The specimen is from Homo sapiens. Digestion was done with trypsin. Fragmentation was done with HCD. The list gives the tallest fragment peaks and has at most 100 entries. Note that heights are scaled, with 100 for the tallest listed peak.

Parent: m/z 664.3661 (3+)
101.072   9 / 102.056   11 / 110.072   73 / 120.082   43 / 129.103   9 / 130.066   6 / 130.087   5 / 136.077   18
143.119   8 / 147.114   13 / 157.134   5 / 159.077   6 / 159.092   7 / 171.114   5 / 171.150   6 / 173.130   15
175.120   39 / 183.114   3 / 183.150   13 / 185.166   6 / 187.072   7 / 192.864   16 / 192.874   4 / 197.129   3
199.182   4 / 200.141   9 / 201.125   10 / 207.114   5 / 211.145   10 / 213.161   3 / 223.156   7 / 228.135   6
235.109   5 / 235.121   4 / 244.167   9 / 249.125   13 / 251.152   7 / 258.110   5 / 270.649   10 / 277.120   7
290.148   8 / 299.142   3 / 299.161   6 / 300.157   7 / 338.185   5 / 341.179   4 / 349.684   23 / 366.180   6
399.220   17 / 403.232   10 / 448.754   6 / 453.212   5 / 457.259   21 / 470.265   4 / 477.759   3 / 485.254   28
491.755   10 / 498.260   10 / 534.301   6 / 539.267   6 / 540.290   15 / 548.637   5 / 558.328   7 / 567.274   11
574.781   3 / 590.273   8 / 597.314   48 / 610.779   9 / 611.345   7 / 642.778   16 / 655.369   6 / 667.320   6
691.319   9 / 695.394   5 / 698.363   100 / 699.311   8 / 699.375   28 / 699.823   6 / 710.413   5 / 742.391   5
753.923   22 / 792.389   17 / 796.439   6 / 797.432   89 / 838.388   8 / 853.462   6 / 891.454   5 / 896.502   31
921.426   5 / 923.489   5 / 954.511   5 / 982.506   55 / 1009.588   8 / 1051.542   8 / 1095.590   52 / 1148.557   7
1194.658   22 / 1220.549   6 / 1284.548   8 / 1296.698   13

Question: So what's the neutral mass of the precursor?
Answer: Neutral mass: 1990.076 Da; formula: (m/z − 1.00728) × 3.

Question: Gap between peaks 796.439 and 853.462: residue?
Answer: The gap is 57.023, which matches glycine (G), residue mass 57.021.

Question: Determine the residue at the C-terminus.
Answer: Arginine, symbol R.

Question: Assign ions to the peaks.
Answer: 175.120 [y1 +R], 290.148 [y2 +D], 403.232 [y3 +L], 540.290 [y4 +H], 270.649 [y4++], 597.314 [y5 +G], 299.161 [y5++], 698.363 [y6 +T], 349.684 [y6++], 797.432 [y7 +V], 399.220 [y7++], 896.502 [y8 +V], 448.754 [y8++], 1009.588 [y9 +L], 1296.698 [y12 +TGE], 753.923 [y14++ +PL], 548.637 [y15+++ +H], 235.109 [b2 +FS], 485.254 [b4 +LH], 695.394 [b6 +PL], 796.439 [b7 +T], 853.462 [b8 +G], 982.506 [b9 +E], 491.755 [b9++], 1095.590 [b10 +L], 1194.658 [b11 +V], 207.114 [a2], 457.259 [a4], 954.511 [a9], 159.077 [int TG], 173.130 [int SL-CO], 183.114 [int SL-H2O], 183.150 [int PL-CO], 185.166 [int LV-CO], 187.072 [int GE], 201.125 [int SL], 211.145 [int PL], 213.161 [int LV], 223.156 [int LH-CO], 235.121 [int HP], 251.152 [int LH], 300.157 [int GEL], 338.185 [int SLH], 366.180 [int HLD], 498.260 [int PLTGE], 611.345 [int PLTGEL], 102.056 [immonium E], 110.072 [immonium H], 120.082 [immonium F]

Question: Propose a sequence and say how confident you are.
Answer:
1. FSLHPLTGELVVTGHLDR 0.99